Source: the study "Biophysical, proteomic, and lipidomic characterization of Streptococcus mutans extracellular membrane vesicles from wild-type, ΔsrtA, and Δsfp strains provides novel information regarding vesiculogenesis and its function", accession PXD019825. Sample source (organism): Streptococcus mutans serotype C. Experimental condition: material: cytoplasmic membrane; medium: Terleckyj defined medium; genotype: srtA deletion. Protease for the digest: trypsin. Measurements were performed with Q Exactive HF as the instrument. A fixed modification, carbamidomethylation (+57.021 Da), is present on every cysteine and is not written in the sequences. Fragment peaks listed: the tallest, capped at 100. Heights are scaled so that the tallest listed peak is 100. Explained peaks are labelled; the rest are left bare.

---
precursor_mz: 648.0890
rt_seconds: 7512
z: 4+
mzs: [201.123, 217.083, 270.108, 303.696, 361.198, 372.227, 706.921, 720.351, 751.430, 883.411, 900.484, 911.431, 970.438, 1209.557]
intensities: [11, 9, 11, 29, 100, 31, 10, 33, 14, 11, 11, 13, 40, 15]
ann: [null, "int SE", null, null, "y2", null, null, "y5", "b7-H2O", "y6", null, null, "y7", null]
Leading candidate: EKLGDLLLASEVITHSYPFDWR - 0.60 or anything else - 0.40
Observed mass: 2588.327 Da